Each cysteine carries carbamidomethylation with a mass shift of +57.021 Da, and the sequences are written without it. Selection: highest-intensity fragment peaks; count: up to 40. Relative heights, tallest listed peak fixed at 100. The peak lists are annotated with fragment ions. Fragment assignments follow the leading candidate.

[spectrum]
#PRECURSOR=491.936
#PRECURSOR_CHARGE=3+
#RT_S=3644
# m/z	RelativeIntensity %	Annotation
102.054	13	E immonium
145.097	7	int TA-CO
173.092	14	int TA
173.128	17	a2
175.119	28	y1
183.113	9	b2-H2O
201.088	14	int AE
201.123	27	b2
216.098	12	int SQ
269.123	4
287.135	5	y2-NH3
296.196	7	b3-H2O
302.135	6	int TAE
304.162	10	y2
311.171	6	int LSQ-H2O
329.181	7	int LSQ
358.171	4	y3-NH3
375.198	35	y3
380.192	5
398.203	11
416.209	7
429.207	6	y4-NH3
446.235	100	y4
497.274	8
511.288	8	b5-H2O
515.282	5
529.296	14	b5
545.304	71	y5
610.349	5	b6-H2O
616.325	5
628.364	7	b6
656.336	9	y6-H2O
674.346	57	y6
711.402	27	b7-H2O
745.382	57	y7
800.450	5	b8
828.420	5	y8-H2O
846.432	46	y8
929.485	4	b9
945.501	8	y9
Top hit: ISLSQVTAEVAAER
Confidence: firm, 99%
Close rivals: none close
Modified residues: none | Intensity explained: 93% | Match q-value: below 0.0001 | Source protein: SMP-30/Gluconolactonase/LRE-like region domain-containing protein (SMACR_06848, A0A8S8ZPJ0) | Protein's organism: Sordaria macrospora

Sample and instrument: Sample origin: Sordaria macrospora. Sample details: strain: R19027 (wild type); genotype: wild type; genome: PRJNA391581; material: mycelium; time: 7 days; medium: BMM liquid medium; method: trypsin digestion, pH 8. The digest was prepared with trypsin.